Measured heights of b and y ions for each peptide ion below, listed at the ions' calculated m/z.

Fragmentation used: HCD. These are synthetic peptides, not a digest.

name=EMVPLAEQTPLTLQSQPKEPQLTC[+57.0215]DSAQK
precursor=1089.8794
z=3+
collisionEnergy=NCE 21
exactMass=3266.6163
261.090	57 (b2)
360.159	36 (b3)
570.296	7 (b5)
641.333	29 (b6)
751.369	14 (y13(2+))
770.375	7 (b7)
898.434	7 (b8)
999.482	14 (b9)
1135.078	57 (y20(2+))
1185.602	29 (y21(2+))
1249.631	29 (y22(2+))
1314.153	50 (y23(2+))
1349.671	43 (y24(2+))
1406.213	14 (y25(2+))
1454.740	100 (y26(2+))
//

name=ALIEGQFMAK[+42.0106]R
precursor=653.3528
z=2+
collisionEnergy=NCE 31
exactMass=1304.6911
175.119	11 (y1)
185.128	45 (b2)
298.213	17 (b3)
345.224	7 (y2)
416.262	19 (y3)
427.255	5 (b4)
484.277	1 (b5)
504.750	1 (y8(2+))
547.302	27 (y4)
561.292	4 (y9(2+))
612.335	1 (b6)
694.370	45 (y5)
822.429	16 (y6)
879.451	100 (y7)
1008.493	93 (y8)
1121.577	29 (y9)
//

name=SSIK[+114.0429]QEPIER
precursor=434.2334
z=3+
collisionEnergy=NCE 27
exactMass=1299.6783
175.071	11 (b2)
175.119	12 (y1)
257.653	35 (y4(2+))
265.650	4 (b4(2+))
288.155	2 (b3)
304.162	10 (y2)
417.246	10 (y3)
507.272	11 (y7(2+))
514.298	100 (y4)
563.814	6 (y8(2+))
643.341	10 (y5)
658.352	8 (b5)
771.400	7 (y6)
787.394	3 (b6)
//